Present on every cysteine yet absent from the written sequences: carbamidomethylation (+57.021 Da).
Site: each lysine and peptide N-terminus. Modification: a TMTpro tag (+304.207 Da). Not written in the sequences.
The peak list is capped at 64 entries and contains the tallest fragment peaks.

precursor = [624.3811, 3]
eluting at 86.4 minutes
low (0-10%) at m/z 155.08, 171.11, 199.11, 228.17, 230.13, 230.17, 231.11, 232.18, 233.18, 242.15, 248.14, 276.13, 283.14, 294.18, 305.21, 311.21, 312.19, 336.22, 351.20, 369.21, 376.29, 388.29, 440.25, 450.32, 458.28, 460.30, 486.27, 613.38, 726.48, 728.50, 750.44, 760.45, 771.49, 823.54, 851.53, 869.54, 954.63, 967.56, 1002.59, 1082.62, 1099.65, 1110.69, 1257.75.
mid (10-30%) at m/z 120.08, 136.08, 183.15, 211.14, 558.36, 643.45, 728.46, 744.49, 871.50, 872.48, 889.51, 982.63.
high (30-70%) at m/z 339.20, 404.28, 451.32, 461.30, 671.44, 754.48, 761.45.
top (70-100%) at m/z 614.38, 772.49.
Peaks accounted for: y1+ = 451.32 | y2+ = 614.38 | y3+ = 761.45 | y4+ = 889.51 | y5+ = 1002.59 | y6+ = 1099.65 | b1+ = 404.28 | b2+ = 461.30 | b3+ = 558.36 | b4+ = 671.44 | b5+ = 772.49 | b6+ = 869.54 | b7+ = 982.63 | b8+ = 1110.69 | b9+ = 1257.75 | y4-H2O+ = 871.50 | y4-NH3+ = 872.48 | y6-NH3+ = 1082.62 | b5-H2O+ = 754.48 | b6-H2O+ = 851.53 | a1+ = 376.29 | a4+ = 643.45 | a5+ = 744.49 | a7+ = 954.63 | int GP = 155.08 | int TP-CO = 171.11 | int PI-CO = 183.15 | int TP = 199.11 | int PI = 211.14 | int LQ = 242.15 | int QF-CO = 248.14 | int QF = 276.13 | int PIT-H2O = 294.18 | int PIT = 312.19 | int PLQ = 339.20 | int GPIT = 369.21 | int TPLQ = 440.25 | int PLQF = 486.27 | Imm-F = 120.08 | Imm-Y = 136.08 | intact tag = 305.21
Putative peptide: VGPITPLQFYK
How sure: secure
Modifications: only the fixed ones; Molecular formula: C78[13C]14H145N15[15N]4O21; Monoisotopic mass: 1870.1214 Da; Precursor mass error: +0.1 ppm; Intensity explained: 92%; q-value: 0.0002; Measured neutral mass: 1870.121 Da

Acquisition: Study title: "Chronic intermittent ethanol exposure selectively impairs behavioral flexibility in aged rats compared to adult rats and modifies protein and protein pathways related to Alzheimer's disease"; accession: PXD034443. This one is from Rattus norvegicus. The sample: material: hippocampus; time: young adult (8 weeks old at start); tmt mix: ethanol gavage and water gavage rats; fraction: 23. Digestion was done with trypsin. Note that the instrument was Q Exactive HF.